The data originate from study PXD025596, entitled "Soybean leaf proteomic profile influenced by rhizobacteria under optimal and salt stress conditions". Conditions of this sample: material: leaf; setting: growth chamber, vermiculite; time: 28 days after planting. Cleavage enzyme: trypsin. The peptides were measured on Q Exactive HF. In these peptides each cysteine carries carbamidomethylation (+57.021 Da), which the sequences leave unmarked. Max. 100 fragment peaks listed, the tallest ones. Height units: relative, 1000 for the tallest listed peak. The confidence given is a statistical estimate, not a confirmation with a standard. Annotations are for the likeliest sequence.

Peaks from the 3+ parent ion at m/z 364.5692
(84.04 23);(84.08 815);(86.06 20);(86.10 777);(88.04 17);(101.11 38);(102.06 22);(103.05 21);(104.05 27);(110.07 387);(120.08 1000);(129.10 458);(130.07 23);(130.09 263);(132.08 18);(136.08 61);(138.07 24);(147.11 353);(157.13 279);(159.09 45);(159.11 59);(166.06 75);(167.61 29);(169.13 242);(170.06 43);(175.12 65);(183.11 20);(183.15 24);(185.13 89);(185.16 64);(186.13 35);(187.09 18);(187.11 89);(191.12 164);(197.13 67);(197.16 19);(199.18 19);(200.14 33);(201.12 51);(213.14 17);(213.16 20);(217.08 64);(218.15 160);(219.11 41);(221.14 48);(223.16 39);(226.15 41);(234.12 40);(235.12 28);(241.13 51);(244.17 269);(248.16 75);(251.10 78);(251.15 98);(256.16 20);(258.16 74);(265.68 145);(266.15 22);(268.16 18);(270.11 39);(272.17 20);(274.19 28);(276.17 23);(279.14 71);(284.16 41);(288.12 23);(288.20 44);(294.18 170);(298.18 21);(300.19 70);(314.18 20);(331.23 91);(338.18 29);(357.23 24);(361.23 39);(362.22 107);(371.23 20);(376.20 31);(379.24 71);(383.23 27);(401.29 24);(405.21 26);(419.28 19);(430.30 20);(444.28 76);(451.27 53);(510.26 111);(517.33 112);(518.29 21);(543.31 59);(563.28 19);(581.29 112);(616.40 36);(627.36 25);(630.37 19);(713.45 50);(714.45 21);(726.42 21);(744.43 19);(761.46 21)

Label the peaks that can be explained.
y1 = 147.11 | y2 = 218.15 | y3 = 331.23 | y4 = 430.30 | y5 = 517.33 | y6 = 616.40 | y7 = 713.45 | y7++ = 357.23 | b3 = 379.24 | b7 = 761.46 | y1-H2O = 129.10 | y1-NH3 = 130.09 | y2-H2O = 200.14 | y2-NH3 = 201.12 | y6-NH3++ = 300.19 | b3-H2O = 361.23 | b3-NH3 = 362.22 | b7-NH3 = 744.43 | a1 = 101.11 | int(PVS-H2O) = 266.15 | int(PVS) = 284.16 | int(SVLA) = 371.23 | int(PVSV) = 383.23 | imm(K-NH3) = 84.08 | imm(L/I) = 86.10 | imm(H) = 110.07

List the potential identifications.
KIHPVSVLAK
Probability correct: 99%